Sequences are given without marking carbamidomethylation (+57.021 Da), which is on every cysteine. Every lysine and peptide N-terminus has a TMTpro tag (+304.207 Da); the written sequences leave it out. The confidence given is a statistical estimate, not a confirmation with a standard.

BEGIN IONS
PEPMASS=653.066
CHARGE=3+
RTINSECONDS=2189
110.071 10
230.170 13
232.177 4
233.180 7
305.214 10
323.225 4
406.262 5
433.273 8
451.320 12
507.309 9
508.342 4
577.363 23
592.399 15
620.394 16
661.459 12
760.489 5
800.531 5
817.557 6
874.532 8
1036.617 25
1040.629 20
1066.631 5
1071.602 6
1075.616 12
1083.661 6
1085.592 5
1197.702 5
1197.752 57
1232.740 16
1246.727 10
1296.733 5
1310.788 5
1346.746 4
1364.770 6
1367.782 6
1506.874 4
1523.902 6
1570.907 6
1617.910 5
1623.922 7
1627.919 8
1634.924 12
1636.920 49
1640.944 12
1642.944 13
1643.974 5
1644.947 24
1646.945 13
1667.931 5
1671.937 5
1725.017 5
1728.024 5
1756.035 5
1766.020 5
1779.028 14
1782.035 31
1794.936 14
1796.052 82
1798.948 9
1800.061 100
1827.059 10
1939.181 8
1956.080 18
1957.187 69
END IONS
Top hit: QTLLNHERPIK - highly likely, 90%
Explained intensity: 19%; Bonds covered: 7 of 10; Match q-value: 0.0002; Observed mass: 1956.176 Da; Order not shown by the fragments: T2-L3, H6-E7, P9-I10
Peak identities: 1957.187 = precursor | 451.320 = y1 | 661.459 = y3 | 305.214 = intact tag | 110.071 = H immonium | 433.273 = b1 | 874.532 = b5 | 817.557 = y4 | 1083.661 = y6 | 1197.702 = y7 | 1066.631 = y6-NH3 | 1310.788 = y8 | 760.489 = b4 | 1296.733 = b8 | 800.531 = y4-NH3 | 1506.874 = b10

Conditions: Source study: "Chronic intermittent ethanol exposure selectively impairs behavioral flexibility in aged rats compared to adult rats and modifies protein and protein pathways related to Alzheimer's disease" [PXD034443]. Organism: Rattus norvegicus. Experimental condition: material: hippocampus; time: aged (70 weeks old at start); tmt mix: ethanol gavage and water gavage rats; fraction: 10. The peptides result from digestion with trypsin. The instrument was Q Exactive HF.